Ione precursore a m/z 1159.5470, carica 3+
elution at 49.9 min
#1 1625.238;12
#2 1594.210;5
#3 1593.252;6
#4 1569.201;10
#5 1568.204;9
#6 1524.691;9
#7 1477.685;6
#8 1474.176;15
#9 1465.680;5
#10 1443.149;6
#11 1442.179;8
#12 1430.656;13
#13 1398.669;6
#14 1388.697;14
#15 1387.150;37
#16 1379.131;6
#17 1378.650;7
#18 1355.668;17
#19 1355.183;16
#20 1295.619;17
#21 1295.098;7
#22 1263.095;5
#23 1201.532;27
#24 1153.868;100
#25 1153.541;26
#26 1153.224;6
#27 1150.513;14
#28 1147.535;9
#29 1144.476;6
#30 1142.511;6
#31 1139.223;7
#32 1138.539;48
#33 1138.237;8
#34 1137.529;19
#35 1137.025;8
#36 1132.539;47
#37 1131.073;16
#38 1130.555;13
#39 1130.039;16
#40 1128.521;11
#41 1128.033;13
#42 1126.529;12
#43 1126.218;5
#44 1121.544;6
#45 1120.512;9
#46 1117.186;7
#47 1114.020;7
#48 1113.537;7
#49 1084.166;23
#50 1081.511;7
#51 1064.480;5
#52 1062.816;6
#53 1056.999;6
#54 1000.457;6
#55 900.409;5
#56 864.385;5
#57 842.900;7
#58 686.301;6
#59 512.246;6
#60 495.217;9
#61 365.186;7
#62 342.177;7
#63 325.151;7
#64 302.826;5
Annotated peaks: prec-NH3+++ at 1153.868; b21++ at 1138.539; y25++ at 1387.150; y11 at 1201.532; prec-H2O+++ at 1153.541; b21-NH3++ at 1130.039; y27++ at 1474.176; y26++ at 1430.656; y30++ at 1625.238; y28++ at 1524.691; y29++ at 1568.204; y27-CH4SO++ at 1442.179; y15++ at 842.900; b3-NH3 at 325.151; y25-NH3++ at 1378.650; y20++ at 1113.537; b3 at 342.177; y3 at 365.186; y23++ at 1295.098; b7-H2O at 686.301; y19++ at 1056.999; y18++ at 1000.457; y26-CH4SO++ at 1398.669; b5-H2O at 512.246; y30-CH4SO++ at 1593.252; y27-NH3++ at 1465.680; y8 at 864.385; y16++ at 900.409; y10 at 1064.480
Matches:
- QVNSTSSPSPEHLLAEDRVLDHAEENNAAM(ox)AK - high
Molecular formula: C143H230N44O55S | Precursor error: -2.4 ppm | Share of listed intensity explained: 53% | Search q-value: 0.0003 | Neutral mass: 3475.619 Da

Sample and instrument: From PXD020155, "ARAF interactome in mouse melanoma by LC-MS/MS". The sample comes from Mus musculus. Experimental condition: strain: NRAS-mutated mouse melanoma cells; material: cultured melanoma cells; medium: HAM F-12 with 10% fetal bovine serum; extract: anti-ARAF immunoprecipitation, on-bead tryptic digest. Cleaved with trypsin. Measured on Q Exactive HF-X (HCD).